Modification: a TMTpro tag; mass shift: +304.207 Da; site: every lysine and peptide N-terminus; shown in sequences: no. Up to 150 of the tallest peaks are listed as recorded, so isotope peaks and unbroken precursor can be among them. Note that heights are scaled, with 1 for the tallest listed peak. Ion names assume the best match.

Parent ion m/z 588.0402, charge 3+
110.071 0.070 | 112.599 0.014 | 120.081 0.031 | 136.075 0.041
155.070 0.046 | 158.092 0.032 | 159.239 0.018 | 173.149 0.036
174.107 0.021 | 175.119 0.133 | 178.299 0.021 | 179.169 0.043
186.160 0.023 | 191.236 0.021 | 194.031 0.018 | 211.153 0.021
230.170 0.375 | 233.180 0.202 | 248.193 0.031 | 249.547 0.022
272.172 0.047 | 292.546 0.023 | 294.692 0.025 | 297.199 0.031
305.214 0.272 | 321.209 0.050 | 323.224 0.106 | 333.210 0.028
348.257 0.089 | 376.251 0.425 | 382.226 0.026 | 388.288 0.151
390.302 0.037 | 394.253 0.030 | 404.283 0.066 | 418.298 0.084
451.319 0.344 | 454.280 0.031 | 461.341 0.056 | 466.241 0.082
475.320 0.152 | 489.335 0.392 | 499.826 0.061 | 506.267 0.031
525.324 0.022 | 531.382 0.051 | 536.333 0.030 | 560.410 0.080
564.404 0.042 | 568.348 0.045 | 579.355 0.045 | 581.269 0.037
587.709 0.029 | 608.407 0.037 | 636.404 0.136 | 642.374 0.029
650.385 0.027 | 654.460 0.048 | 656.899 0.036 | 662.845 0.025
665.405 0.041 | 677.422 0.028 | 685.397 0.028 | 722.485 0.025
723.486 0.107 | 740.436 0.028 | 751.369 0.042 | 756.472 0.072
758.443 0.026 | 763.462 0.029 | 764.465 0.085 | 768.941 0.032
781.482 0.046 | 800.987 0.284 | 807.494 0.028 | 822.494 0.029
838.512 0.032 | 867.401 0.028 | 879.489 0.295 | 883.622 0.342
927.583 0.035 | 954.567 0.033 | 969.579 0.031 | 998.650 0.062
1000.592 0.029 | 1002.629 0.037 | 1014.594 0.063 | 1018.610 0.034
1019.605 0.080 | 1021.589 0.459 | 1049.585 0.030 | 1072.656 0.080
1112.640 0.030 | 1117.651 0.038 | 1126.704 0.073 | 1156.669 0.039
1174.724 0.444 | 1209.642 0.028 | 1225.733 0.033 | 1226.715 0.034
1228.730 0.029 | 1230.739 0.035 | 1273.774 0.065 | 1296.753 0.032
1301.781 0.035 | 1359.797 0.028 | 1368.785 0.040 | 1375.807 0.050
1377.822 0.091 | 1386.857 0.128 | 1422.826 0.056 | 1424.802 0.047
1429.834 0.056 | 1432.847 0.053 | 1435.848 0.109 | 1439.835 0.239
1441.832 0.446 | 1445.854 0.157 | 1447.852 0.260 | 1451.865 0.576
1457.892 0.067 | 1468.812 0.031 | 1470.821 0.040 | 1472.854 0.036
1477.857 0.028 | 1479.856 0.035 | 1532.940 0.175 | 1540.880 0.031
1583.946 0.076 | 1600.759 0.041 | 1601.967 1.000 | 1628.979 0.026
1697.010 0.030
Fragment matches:
  451.319 y1
  883.622 y2
  998.650 y3
  499.826 y3(2+)
  1126.704 y4
  1273.774 y5
  1386.857 y6
  376.251 b1
  489.335 b2
  636.404 b3
  764.465 b4
  879.489 b5
  348.257 a1
  461.341 a2
  608.407 a3
  120.081 F immonium
  305.214 whole tag
What it could be:
1. AIFQDKK (99%)
Formula: C63[13C]21H139N13[15N]6O20; Theoretical neutral mass: 1761.0970 Da; Precursor error: +1.0 ppm; Explained intensity: 24%; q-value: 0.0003; Protein match: Thiosulfate sulfurtransferase (Tst, P52196); Neutral mass: 1761.099 Da; Stretches of unproven order: none

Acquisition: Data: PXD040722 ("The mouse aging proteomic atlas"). Sample species: Mus musculus. Sample conditions: strain: C57BL/6J; genotype: wild type; mixed in run: ages 6, 15, 24 and 30 months. enzyme=trypsin. Analysis was carried out on Orbitrap Fusion Lumos.